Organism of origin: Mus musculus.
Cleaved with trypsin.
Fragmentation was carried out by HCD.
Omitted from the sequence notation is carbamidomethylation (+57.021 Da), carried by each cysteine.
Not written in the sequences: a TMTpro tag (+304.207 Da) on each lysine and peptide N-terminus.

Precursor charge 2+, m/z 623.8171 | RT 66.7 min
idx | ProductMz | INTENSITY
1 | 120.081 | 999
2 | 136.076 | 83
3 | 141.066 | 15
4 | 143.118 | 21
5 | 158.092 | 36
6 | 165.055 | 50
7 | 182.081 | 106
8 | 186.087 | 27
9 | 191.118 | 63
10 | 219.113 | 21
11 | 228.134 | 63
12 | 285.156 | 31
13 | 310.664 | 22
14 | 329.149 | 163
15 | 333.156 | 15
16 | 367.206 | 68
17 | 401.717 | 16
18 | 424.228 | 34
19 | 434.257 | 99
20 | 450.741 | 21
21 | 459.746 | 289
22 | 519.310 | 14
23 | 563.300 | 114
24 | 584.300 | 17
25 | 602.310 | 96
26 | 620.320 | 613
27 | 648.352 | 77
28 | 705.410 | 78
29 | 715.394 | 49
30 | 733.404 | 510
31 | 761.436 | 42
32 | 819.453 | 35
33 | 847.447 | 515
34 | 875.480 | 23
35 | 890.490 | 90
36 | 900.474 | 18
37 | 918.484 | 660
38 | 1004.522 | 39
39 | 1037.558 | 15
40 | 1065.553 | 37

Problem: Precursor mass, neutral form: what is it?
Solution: 1245.620 Da. Working: subtract the proton mass 1.00728 from the m/z, then multiply by 2.

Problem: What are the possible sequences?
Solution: {"EEGLNAFY": "99%"}

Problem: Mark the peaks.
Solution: 120.081 [imm. F], 918.484 [b6], 620.320 [b3], 847.447 [b5], 733.404 [b4], 329.149 [y2], 563.300 [b2], 182.081 [y1], 434.257 [b1], 602.310 [b3-H2O], 890.490 [a6], 136.076 [imm. Y], 705.410 [a4], 228.134 [internal-LN], 191.118 [internal-AF-CO], 715.394 [b4-H2O], 1065.553 [b7], 158.092 [internal-NA-CO], 819.453 [a5], 285.156 [internal-GLN], 186.087 [internal-NA], 219.113 [internal-AF], 900.474 [b6-H2O], 1037.558 [a7], 333.156 [internal-NAF]

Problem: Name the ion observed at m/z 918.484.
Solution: The peak at m/z 918.484 comes from b6, that is, the first 6 residues (EEGLNA), charge 1+.

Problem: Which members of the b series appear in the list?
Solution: b1, b2, b3, b4, b5, b6 and b7.

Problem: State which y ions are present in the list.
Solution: y1 and y2.

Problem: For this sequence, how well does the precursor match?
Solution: Calculated m/z 623.8174 implies an error of -0.4 ppm.